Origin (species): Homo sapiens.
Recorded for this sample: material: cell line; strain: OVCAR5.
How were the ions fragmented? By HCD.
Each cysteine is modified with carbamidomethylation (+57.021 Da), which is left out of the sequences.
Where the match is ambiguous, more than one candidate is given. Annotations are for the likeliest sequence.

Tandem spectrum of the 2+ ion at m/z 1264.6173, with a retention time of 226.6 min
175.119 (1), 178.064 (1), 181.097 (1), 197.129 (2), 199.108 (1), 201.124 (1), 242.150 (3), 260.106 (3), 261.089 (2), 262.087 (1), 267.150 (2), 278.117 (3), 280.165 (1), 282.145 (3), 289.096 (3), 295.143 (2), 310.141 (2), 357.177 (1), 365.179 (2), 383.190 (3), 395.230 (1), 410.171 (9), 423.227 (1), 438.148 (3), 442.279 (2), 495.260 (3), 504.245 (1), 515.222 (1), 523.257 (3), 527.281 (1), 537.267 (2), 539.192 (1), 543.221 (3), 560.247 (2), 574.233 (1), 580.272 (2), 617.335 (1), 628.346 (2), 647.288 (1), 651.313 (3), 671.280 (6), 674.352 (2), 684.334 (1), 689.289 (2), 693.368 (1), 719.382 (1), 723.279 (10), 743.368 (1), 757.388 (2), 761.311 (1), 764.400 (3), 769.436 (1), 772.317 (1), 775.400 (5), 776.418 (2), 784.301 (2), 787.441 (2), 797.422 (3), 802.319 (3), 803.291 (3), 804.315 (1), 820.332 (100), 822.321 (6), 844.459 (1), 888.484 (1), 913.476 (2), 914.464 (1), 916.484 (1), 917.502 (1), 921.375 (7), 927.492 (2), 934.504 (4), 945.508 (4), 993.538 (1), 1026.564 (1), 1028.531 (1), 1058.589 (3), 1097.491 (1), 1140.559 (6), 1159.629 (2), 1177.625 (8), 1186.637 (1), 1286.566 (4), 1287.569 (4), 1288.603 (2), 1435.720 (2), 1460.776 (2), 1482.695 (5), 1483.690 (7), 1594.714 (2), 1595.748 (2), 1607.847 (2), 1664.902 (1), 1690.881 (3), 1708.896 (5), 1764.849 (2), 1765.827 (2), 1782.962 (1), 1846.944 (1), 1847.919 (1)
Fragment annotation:
  278.117 y2
  438.148 y3
  539.192 y4
  723.279 y6
  820.332 y7
  921.375 y8
  1594.714 y14
  295.143 b2
  410.171 b3
  523.257 b4
  651.313 b5
  764.400 b6
  934.504 b8
  1177.625 b10
  1460.776 b13
  1607.847 b14
  1708.896 b15
  260.106 y2-H2O
  261.089 y2-NH3
  802.319 y7-H2O
  916.484 b8-H2O
  1690.881 b15-H2O
  267.150 a2
  495.260 a4
  181.097 internal TP-H2O
  199.108 internal TP
  242.150 internal IQ
  262.087 internal TC
  282.145 internal PPS
  289.096 internal CQ
  357.177 internal DIQ
  383.190 internal TPPS
  504.245 internal FDIQ
  543.221 internal PPSTC
  574.233 internal PSTCQ
  671.280 internal PPSTCQ
Sequence: FFDIQLGIKDPSVFTPPSTCQM (confidence 99%)
Error: +2.9 ppm | Intensity explained: 62% | Bond coverage: 14 of 21 | Protein: Mammalian ependymin-related protein 1 (EPDR1, Q9UM22) | Species: Homo sapiens | Stretches of unproven order: G7-I8, K9-D10, P11-V13, P17-S18, Q21-M22